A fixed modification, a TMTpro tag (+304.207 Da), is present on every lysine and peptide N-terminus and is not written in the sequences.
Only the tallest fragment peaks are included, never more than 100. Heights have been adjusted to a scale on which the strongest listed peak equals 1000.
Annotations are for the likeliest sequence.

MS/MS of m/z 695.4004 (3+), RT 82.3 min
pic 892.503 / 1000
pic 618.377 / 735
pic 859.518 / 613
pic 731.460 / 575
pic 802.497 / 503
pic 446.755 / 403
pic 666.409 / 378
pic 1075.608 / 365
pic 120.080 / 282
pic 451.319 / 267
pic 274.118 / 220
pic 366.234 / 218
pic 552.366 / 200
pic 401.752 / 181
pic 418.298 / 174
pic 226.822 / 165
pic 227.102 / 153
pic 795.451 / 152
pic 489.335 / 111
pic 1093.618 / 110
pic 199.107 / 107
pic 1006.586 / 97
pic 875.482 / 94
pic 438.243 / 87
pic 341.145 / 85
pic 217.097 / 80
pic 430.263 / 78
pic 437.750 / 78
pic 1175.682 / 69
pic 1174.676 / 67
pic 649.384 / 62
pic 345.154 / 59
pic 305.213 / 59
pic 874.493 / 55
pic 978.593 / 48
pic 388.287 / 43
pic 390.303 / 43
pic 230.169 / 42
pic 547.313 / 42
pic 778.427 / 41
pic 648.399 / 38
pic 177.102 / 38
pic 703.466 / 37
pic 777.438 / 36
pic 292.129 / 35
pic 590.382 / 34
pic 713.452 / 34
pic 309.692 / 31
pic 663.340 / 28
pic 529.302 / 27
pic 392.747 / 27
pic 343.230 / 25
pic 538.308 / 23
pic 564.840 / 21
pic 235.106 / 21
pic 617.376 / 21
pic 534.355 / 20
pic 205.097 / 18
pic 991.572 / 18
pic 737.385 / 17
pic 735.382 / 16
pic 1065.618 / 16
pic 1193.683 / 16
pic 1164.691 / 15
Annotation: y1 451.32, y2 552.37, y3 666.41, y4 795.45, y5 892.50, y5^2 446.76, y6 991.57, b1 418.30, b2 489.34, b3 618.38, b4 731.46, b5 802.50, b6 859.52, b7 1006.59, b8 1093.62, y2-H2O 534.36, y3-H2O 648.40, y3-NH3 649.38, y4-H2O 777.44, y4-NH3 778.43, y5-H2O 874.49, y5-NH3 875.48, y5-H2O^2 437.75, y5-NH3^2 438.24, b4-H2O 713.45, b8-H2O 1075.61, b9-H2O 1174.68, a1 390.30, a3 590.38, a4 703.47, a7 978.59, a8 1065.62, int GF-CO 177.10, int PE-CO 199.11, int GF 205.10, int FS-H2O 217.10, int PE 227.10, int FS 235.11, int GFS-H2O 274.12, int GFS 292.13, int PEN 341.15, F immonium 120.08, intact tag 305.21, b9-H2O 13C 1175.68
Ranking: {"IAELAGFSVPENTK": "99%"}
PTMs: only the fixed ones
Formula: C82[13C]14H156N18[15N]4O28
Calculated mass: 2083.1811 Da
Mass error: -0.8 ppm
Cleavages seen: 13 of 13
Neutral mass: 2083.179 Da

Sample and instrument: The proteins had been digested by trypsin. Acquisition instrument: Orbitrap Fusion Lumos.